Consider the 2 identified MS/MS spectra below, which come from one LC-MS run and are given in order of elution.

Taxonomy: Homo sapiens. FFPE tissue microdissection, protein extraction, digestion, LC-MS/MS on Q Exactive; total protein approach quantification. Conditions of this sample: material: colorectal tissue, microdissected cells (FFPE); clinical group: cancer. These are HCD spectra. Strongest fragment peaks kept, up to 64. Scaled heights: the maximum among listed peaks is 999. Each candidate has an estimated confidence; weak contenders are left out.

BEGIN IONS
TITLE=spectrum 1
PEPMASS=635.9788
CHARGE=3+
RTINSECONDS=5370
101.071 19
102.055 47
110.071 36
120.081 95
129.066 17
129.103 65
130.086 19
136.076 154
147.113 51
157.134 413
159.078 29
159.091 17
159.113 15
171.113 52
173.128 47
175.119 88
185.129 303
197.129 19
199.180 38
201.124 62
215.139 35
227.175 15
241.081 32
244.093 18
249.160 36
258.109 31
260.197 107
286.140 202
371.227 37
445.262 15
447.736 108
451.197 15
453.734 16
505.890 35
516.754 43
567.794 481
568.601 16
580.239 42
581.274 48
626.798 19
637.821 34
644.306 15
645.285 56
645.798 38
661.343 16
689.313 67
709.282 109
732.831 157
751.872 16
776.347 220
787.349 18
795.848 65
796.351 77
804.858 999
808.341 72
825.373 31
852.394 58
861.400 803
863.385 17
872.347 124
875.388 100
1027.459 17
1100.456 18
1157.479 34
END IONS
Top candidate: ALLGSSSEEELESENRR (confident)
Assigned peaks:
ion	m/z
E immonium	102.055
a2+	157.134
internal LG	171.113
y1+	175.119
b2+	185.129
internal LL-CO	199.180
internal LL	227.175
internal EN	244.093
internal LLGS	371.227
y3+	445.262
y8++	516.754
y9++	581.274
y5-NH3+	644.306
y10++	645.798
y5+	661.343
y11++	689.313
y12++	732.831
y13++	776.347
y14-H2O++	795.848
y14-NH3++	796.351
y14++	804.858
y15-H2O++	852.394
y15++	861.400

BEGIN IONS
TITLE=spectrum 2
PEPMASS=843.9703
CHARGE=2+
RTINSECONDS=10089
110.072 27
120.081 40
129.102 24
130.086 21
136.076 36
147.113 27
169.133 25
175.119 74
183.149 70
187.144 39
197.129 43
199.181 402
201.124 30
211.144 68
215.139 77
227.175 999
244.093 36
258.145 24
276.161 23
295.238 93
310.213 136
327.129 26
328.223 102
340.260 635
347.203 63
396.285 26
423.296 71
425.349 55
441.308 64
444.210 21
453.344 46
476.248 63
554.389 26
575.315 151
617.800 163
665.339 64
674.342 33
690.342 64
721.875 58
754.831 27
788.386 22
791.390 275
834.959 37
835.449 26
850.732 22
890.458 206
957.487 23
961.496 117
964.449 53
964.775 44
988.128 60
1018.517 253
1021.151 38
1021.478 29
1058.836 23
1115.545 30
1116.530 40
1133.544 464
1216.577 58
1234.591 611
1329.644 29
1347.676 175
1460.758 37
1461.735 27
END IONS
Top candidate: LLLLTDGAVTDVEATR (confident)
Assigned peaks:
ion	m/z
y1+	175.119
internal LT-CO	187.144
internal LT-H2O	197.129
a2+	199.181
internal VT	201.124
internal LT	215.139
b2+	227.175
internal DGA	244.093
internal LLT-H2O	310.213
internal LLT	328.223
b3+	340.260
y3+	347.203
a4+	425.349
internal LLLT	441.308
b4+	453.344
y4+	476.248
b5+	554.389
y5+	575.315
y12++	617.800
y13-H2O++	665.339
y13++	674.342
y6+	690.342
y14-H2O++	721.875
y7+	791.390
precursor-H2O++	834.959
precursor-NH3++	835.449
y8+	890.458
y9+	961.496
y10+	1018.517
y11+	1133.544
y12-H2O+	1216.577
y12+	1234.591
y13+	1347.676
y14+	1460.758